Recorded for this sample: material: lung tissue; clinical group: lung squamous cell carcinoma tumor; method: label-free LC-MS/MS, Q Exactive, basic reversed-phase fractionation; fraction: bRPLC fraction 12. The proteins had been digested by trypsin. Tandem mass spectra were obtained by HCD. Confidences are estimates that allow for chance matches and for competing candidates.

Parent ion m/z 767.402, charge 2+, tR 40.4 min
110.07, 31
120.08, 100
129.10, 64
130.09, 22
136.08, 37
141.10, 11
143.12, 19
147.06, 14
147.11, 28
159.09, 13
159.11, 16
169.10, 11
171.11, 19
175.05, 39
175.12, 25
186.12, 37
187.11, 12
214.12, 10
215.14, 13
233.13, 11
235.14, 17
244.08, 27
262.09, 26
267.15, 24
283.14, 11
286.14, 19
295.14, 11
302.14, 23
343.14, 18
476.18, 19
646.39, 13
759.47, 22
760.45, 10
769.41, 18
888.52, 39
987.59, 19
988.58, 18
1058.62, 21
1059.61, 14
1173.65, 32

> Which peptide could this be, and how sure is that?
(+43.01)-MSVDAVEIETLRK, 99%

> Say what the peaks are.
y1-H2O+ = 129.10 | y7+ = 888.52 | b1+ = 175.05 | y10+ = 1173.65 | y1+ = 147.11 | b2-H2O+ = 244.08 | b2+ = 262.09 | int(SVD) = 302.14 | y6+ = 759.47 | y1-NH3+ = 130.09 | y9+ = 1058.62 | int(VDA) = 286.14 | b4+ = 476.18 | y8+ = 987.59 | b3-H2O+ = 343.14 | a1+ = 147.06 | y5+ = 646.39

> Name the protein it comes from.
General transcription factor II-I (GTF2I, P78347), residues 102 to 114.

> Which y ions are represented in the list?
y1, y5, y6, y7, y8, y9 and y10.